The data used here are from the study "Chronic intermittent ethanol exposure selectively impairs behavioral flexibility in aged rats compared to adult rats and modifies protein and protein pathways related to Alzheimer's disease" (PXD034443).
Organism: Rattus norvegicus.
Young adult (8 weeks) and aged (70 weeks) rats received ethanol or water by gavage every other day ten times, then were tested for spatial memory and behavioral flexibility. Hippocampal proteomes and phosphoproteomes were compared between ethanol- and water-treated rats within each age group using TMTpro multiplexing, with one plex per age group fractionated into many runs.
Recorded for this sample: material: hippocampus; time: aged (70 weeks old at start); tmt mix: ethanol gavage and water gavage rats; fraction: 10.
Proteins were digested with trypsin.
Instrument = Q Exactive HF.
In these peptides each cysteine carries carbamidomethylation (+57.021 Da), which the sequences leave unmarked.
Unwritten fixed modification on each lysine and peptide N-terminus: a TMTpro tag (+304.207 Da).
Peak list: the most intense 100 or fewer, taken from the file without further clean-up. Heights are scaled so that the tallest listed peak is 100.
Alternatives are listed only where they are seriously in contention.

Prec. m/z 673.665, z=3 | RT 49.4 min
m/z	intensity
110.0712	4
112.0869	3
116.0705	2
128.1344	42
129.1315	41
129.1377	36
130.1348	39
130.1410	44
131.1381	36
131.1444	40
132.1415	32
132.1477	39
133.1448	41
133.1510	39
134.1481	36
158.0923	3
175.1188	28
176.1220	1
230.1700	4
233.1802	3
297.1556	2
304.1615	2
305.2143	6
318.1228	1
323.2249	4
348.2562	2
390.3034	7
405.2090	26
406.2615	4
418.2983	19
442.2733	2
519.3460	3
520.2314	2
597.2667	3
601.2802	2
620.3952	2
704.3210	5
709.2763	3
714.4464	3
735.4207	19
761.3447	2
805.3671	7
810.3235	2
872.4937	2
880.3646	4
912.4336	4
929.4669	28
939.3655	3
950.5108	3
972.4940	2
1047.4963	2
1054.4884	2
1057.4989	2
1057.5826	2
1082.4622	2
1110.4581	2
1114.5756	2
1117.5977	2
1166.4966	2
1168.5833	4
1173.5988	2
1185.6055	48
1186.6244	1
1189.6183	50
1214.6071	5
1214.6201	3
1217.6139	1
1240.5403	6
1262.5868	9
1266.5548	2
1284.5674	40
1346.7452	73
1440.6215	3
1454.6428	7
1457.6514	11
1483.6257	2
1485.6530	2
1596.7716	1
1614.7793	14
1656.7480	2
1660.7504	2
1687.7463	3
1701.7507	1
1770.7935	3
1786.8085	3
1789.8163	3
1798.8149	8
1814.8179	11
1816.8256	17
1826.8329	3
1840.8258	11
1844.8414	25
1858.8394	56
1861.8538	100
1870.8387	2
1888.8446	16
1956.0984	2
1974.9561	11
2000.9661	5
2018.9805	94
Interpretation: TITDTNLETPSDTER, carrying a sodium ion in place of a proton (+21.982 Da) at an undetermined site
Match confidence: 90%
Next best: -
Neutral mass: 2017.973 Da
Fragment annotation:
* 112.0869 = imm R-17
* 128.1344 = reporter ion
* 129.1315 = reporter ion
* 129.1377 = reporter ion
* 130.1348 = reporter ion
* 130.1410 = reporter ion
* 131.1381 = reporter ion
* 131.1444 = reporter ion
* 132.1415 = reporter ion
* 132.1477 = reporter ion
* 133.1448 = reporter ion
* 133.1510 = reporter ion
* 134.1481 = reporter ion
* 158.0923 = y1-17
* 175.1188 = y1
* 176.1220 = y1 M+1
* 304.1615 = y2
* 305.2143 = cleaved tag
* 405.2090 = y3
* 406.2615 = b1
* 519.3460 = b2
* 520.2314 = y4
* 620.3952 = b3
* 704.3210 = y6
* 735.4207 = b4
* 805.3671 = y7
* 939.3655 = y8-17
* 950.5108 = b6
* 1166.4966 = y10-17
* 1186.6244 = a8
* 1214.6201 = b8
* 1266.5548 = y11-18
* 1284.5674 = y11
* 1483.6257 = y13-17
* 1596.7716 = b12-18
* 1614.7793 = b12
* 2018.9805 = parent